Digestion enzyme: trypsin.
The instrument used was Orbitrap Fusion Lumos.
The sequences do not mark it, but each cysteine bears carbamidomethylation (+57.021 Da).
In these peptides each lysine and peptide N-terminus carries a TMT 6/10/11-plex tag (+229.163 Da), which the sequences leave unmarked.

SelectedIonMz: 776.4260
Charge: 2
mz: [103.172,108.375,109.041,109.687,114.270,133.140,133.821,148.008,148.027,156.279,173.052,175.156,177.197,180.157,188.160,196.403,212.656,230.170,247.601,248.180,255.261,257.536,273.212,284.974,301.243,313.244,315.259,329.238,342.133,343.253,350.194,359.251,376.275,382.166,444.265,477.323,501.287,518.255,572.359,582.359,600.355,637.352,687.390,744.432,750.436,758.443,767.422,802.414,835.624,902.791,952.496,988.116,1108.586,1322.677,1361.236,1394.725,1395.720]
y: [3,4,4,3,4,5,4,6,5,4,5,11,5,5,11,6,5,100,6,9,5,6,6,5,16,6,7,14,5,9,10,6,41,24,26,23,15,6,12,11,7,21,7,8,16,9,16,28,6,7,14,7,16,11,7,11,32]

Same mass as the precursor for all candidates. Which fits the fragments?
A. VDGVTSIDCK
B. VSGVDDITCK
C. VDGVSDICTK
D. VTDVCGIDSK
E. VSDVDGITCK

Option C. Matched b and y ions per candidate: 7 for A, 7 for B, 12 for C, 2 for D and 5 for E.

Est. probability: 99%
Interpreted peaks: 230.170: tag ion; 301.243: a1; 329.238: b1; 359.251: y1-NH3; 376.275: y1; 444.265: b2; 477.323: y2; 501.287: b3; 572.359: a4; 600.355: b4; 637.352: y3; 687.390: b5; 750.436: y4; 767.422: p-H2O++; 802.414: b6; 952.496: y6; 1108.586: y8